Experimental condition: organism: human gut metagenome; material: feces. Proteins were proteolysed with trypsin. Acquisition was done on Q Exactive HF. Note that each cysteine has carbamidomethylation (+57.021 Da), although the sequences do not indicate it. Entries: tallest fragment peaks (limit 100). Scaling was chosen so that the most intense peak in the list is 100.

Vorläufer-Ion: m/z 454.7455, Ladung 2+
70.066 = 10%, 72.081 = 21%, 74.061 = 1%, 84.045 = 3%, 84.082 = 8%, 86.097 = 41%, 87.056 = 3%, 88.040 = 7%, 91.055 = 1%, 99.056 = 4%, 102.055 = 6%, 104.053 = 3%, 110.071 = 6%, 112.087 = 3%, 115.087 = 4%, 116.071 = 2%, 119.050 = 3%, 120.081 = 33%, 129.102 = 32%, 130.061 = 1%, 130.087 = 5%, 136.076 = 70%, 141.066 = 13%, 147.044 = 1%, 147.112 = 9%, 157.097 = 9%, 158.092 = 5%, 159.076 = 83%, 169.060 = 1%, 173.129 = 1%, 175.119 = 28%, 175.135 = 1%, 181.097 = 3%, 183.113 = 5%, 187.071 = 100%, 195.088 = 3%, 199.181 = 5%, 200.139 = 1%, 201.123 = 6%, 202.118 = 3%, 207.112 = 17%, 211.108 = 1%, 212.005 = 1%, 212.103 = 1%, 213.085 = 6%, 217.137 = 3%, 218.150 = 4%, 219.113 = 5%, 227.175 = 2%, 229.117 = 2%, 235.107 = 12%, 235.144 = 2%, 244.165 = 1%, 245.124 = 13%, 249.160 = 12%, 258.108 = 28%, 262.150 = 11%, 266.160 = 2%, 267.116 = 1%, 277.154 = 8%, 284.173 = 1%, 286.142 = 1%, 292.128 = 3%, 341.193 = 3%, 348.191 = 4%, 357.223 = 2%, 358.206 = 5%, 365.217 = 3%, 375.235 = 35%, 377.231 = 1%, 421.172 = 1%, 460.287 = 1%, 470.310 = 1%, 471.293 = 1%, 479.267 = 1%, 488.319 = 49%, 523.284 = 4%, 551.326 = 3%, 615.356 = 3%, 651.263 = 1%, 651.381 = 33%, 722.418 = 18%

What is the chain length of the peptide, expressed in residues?
Number of residues: 8.

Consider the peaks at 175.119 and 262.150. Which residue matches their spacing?
For a gap of 87.031, the match is serine (S), with residue mass 87.032.

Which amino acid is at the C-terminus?
Residue: arginine (R).

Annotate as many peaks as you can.
| m/z | ion |
|---|---|
| 86.097 | imm. L/I |
| 88.040 | a(1) |
| 112.087 | imm. R-NH3 |
| 136.076 | imm. Y |
| 158.092 | y(1)-NH3 |
| 159.076 | a(2) |
| 169.060 | b(2)-H2O |
| 173.129 | int(IS-CO) |
| 175.119 | y(1) |
| 183.113 | int(IS-H2O) |
| 187.071 | b(2) |
| 199.181 | int(II-CO) |
| 201.123 | int(IS) |
| 207.112 | int(AY-CO) |
| 227.175 | int(II) |
| 235.107 | int(AY) |
| 245.124 | y(2)-NH3 |
| 249.160 | int(YI-CO) |
| 258.108 | b(3) |
| 262.150 | y(2) |
| 277.154 | int(YI) |
| 348.191 | int(AYI) |
| 357.223 | y(3)-H2O |
| 358.206 | y(3)-NH3 |
| 375.235 | y(3) |
| 421.172 | b(4) |
| 470.310 | y(4)-H2O |
| 471.293 | y(4)-NH3 |
| 488.319 | y(4) |
| 651.381 | y(5) |
| 722.418 | y(6) |

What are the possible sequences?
{"DAAYIISR": "high"}

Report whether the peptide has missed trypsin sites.
Missed cleavages: none.

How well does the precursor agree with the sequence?
By calculation the m/z is 454.7454, which means an error of +0.1 ppm.